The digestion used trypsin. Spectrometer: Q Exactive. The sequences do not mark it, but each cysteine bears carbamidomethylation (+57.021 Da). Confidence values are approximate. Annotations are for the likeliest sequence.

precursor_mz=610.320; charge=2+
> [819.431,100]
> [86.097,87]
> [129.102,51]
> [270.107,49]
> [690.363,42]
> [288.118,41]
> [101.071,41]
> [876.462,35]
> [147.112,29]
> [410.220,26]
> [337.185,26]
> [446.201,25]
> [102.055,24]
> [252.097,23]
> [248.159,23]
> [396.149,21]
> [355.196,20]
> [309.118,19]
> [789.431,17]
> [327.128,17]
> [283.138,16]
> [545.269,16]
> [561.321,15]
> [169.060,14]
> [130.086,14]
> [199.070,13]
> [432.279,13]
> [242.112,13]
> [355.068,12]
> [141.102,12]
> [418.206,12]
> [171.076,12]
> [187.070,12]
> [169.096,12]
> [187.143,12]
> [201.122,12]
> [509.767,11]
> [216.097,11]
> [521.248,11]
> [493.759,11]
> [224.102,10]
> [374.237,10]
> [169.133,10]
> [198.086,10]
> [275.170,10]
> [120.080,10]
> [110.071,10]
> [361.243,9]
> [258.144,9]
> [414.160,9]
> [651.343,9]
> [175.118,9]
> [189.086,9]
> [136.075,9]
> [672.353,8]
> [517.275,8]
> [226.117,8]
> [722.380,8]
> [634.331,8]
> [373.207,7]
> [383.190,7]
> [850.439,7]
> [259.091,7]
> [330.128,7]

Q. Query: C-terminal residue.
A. That is lysine (K).

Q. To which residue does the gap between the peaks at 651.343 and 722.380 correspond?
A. Between the peaks lies a gap of 71.037, matching alanine (A), for which the residue mass is 71.037.

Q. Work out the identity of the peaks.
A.
| m/z | ion |
|---|---|
| 819.431 | y7 |
| 86.097 | imm. L/I |
| 129.102 | y1-H2O |
| 270.107 | b3-H2O |
| 288.118 | b3 |
| 101.071 | imm. Q |
| 147.112 | y1 |
| 410.220 | y7^2 |
| 446.201 | int PANY |
| 102.055 | a1 |
| 283.138 | int PAN |
| 545.269 | int PANYV |
| 169.060 | b2-H2O |
| 130.086 | y1-NH3 |
| 187.070 | b2 |
| 374.237 | y3 |
| 275.170 | y2 |
| 258.144 | y2-NH3 |
| 651.343 | y5 |
| 136.075 | imm. Y |
| 722.380 | y6 |
| 383.190 | b4-H2O |

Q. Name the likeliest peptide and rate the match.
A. EGTIPANYVQK
Reliability: 99%
Probable second peptide in the scan: ESQSVEEALTK, charge 2, m/z 610.80; its peaks: y2 248.159, y3 361.243, y4 432.279, y5 561.321, y6 690.363, y7 789.431, y8 876.462